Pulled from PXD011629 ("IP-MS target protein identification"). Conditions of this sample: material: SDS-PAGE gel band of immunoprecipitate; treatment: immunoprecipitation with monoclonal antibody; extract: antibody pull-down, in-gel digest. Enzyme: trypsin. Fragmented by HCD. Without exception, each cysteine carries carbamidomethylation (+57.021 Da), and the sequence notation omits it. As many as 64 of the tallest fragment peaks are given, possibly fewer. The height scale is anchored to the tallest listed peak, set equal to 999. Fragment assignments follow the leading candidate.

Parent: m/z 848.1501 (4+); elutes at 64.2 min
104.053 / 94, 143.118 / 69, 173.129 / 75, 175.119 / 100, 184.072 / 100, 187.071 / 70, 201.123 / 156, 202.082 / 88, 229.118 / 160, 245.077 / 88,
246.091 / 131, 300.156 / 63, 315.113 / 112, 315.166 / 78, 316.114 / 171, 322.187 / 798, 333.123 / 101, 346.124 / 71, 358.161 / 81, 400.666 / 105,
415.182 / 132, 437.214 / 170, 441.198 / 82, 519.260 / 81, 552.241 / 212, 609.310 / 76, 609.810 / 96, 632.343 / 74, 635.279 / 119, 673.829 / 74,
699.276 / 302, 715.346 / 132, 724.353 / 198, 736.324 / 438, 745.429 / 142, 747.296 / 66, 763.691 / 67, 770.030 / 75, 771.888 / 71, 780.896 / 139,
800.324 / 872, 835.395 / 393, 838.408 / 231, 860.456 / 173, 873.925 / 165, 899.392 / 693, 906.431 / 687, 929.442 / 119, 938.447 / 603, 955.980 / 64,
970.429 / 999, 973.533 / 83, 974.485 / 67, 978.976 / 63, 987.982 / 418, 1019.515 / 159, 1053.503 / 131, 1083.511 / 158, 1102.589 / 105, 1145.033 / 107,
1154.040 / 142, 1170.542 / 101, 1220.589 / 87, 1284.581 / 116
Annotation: {"175.119": "y1 +R", "322.187": "y2 +F", "437.214": "y3 +D", "552.241": "y4 +D", "699.276": "y5 +M(+15.99)", "800.324": "y6 +T", "400.666": "y6^2", "899.392": "y7 +V", "970.429": "y8 +A", "1083.511": "y9 +L", "1170.542": "y10 +S", "1284.581": "y11 +N", "519.260": "b4", "632.343": "b5 +L", "745.429": "b6 +I", "860.456": "b7 +D", "973.533": "b8 +L", "1102.589": "b9 +E", "609.310": "b10^2 +D", "673.829": "b11^2 +E", "724.353": "b12^2 +T", "780.896": "b13^2 +I", "838.408": "b14^2 +D", "873.925": "b15^2 +A", "938.447": "b16^2 +E", "987.982": "b17^2 +V", "1053.503": "b18^2 +M", "1154.040": "b20^2 +NS", "635.279": "y5-CH4SO", "736.324": "y6-CH4SO", "835.395": "y7-CH4SO", "441.198": "y7-H2O^2", "906.431": "y8-CH4SO", "1019.515": "y9-CH4SO", "1220.589": "y11-CH4SO", "715.346": "b12-H2O^2", "771.888": "b13-H2O^2", "929.442": "b16-H2O^2", "978.976": "b17-H2O^2", "1145.033": "b20-H2O^2", "173.129": "internal-SL-CO", "184.072": "internal-NS-H2O", "187.071": "internal-DA", "201.123": "internal-SL", "202.082": "internal-NS", "229.118": "internal-DL", "245.077": "internal-ED", "246.091": "internal-MN", "300.156": "internal-IDA", "315.113": "internal-MNS-H2O", "315.166": "internal-NSL", "316.114": "internal-DAE", "333.123": "internal-MNS", "346.124": "internal-DET", "358.161": "internal-DLE", "415.182": "internal-DAEV", "104.053": "imm. M", "609.810": "b10^2 13C"}
Top hit: KKM(+15.99)DLIDLEDETIDAEVMNSLAVTM(+15.99)DDFR
Posterior probability: 99%
Monoisotopic mass: 3388.5724 Da
Error: -0.3 ppm
Share of listed intensity explained: 97%
Order taken from the database: K1-D4